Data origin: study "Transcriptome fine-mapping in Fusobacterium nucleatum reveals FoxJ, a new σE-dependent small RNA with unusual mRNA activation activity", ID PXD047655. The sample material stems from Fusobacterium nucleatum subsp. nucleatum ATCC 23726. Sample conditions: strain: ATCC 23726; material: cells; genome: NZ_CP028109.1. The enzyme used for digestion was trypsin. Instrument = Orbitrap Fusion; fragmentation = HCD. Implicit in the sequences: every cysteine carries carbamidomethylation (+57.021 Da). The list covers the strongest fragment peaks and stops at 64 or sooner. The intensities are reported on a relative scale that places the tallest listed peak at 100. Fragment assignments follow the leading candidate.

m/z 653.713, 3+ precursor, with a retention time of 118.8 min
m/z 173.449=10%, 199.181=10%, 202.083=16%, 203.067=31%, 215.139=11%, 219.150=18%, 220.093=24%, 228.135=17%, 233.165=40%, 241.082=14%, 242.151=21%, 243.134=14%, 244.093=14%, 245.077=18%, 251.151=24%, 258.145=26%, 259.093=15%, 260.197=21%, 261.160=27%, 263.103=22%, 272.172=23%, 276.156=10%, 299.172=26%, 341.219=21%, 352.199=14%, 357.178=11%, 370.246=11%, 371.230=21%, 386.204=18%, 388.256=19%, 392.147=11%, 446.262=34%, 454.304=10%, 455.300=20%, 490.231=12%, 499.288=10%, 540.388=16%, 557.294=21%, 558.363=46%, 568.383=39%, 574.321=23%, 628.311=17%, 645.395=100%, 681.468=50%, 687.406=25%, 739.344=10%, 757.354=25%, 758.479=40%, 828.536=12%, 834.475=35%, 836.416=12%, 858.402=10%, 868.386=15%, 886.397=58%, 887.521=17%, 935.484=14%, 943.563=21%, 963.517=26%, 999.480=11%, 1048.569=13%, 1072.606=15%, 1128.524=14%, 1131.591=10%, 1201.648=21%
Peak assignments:
260.20 → y2
388.26 → y3
558.36 → y5
645.40 → y6
758.48 → y7
887.52 → y8
1131.59 → y10
455.30 → b4
568.38 → b5
681.47 → b6
828.54 → b7
943.56 → b8
1072.61 → b9
1201.65 → b10
370.25 → y3-H2O
371.23 → y3-NH3
557.29 → y10-H2O²⁺
219.15 → b4-H2O²⁺
540.39 → a5
258.15 → int LSG
299.17 → int GLQ
341.22 → int NLL
386.20 → int SGLQ
392.15 → int FDE
454.30 → int NLLI
Likeliest peptide: KVNLLIFDEELSGLQLK
Reliability: very strong
Modifications: none
Explained intensity: 46%
Backbone bonds with an ion: 11 of 16
Taxon: Fusobacterium nucleatum
Precursor neutral mass: 1958.117 Da
Order taken from the database: K1-L4, G13-L14, L16-K17